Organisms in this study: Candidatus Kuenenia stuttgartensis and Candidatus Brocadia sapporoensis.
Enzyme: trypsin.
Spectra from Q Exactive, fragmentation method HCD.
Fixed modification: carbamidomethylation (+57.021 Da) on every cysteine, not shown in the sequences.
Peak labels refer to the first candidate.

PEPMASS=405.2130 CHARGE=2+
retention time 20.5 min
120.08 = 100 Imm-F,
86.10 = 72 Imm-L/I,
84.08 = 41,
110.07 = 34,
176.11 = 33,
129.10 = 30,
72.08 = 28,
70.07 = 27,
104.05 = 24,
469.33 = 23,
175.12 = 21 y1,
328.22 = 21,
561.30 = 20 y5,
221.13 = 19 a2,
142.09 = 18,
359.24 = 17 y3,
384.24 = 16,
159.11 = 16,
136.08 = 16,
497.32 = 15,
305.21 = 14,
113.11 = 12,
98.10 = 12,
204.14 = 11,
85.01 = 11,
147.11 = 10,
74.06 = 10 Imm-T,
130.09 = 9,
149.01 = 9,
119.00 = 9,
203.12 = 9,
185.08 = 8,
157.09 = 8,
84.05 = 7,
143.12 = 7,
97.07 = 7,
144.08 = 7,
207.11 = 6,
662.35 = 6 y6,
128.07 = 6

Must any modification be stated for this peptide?
No, nothing to report.

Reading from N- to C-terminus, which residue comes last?
R (arginine).

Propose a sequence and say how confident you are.
FTSDAIR - probable, 95%

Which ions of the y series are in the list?
y1, y3, y5 and y6.

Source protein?
cysteine desulfurase (nifS_2, A0A2C9CFH5, Kuenenia stuttgartiensis), residues 42 to 48 (shared; other genes: 1).

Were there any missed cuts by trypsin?
Count: 0.

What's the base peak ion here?
Assignment for m/z 120.08: Imm-F, i.e. the immonium ion of phenylalanine.